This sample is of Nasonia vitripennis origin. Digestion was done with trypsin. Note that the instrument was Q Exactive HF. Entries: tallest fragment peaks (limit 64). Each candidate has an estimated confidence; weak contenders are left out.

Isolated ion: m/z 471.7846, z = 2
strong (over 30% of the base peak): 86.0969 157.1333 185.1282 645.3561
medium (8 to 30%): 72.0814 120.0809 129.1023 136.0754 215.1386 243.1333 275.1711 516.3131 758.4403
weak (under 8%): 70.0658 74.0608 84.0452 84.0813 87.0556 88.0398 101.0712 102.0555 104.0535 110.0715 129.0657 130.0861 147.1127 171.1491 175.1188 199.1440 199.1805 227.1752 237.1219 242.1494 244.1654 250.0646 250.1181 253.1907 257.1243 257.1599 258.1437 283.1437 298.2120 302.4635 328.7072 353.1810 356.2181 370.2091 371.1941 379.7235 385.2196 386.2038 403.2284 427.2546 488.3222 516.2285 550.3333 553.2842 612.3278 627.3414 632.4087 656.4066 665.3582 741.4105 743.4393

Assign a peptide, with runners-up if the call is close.
ALIELQQK
Assignment confidence: 99%

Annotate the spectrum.
147.1127 y1
275.1711 y2
403.2284 y3
516.3131 y4
645.3561 y5
758.4403 y6
379.7235 y6++
185.1282 b2
298.2120 b3
427.2546 b4
129.1023 y1-H2O
130.0861 y1-NH3
257.1599 y2-H2O
258.1437 y2-NH3
385.2196 y3-H2O
386.2038 y3-NH3
627.3414 y5-H2O
741.4105 y6-NH3
157.1333 a2
199.1805 int LI-CO
215.1386 int IE-CO
227.1752 int LI
242.1494 int LQ
243.1333 int IE
257.1243 int QQ
353.1810 int ELQ-H2O
356.2181 int LIE
370.2091 int LQQ
371.1941 int ELQ
84.0452 imm(E-H2O)
84.0813 imm(K-NH3)
86.0969 imm(L/I)
101.0712 imm(Q)
102.0555 imm(E)

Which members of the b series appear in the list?
b2, b3 and b4.